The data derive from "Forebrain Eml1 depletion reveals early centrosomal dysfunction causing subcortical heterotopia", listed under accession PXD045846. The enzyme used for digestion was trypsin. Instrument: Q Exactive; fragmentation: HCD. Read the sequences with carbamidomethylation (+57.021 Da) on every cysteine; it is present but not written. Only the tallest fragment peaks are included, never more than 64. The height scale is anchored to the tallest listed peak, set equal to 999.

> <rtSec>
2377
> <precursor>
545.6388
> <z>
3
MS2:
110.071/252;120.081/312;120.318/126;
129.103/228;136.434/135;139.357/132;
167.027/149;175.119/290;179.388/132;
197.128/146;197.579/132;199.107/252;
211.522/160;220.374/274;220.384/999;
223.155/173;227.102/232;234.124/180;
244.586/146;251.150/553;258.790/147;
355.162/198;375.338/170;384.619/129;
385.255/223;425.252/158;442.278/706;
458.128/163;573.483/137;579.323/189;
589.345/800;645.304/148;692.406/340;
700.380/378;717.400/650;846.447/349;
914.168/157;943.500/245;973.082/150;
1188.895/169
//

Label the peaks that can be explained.
| m/z | ion |
|---|---|
| 175.119 | y1 |
| 385.255 | y3 |
| 442.278 | y4 |
| 589.345 | y5 |
| 717.400 | y6 |
| 846.447 | y7 |
| 943.500 | y8 |
| 251.150 | b2 |
| 579.323 | b5 |
| 692.406 | b6 |
| 425.252 | y4-17 |
| 700.380 | y6-17 |
| 223.155 | a2 |
| 199.107 | internal PE-28 |
| 227.102 | internal PE |
| 355.162 | internal PEQ |
| 110.071 | imm. H |
| 120.081 | imm. F |

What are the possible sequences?
* LHKAEIPEQFGPIR (99%)

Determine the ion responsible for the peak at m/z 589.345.
m/z 589.345 corresponds to y5, i.e. the last 5 residues (FGPIR), charge 1+.

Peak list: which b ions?
b2, b5 and b6.

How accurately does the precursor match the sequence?
m/z (calc) = 545.6386; error = +0.3 ppm.

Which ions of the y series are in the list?
y1, y3, y4, y5, y6, y7 and y8.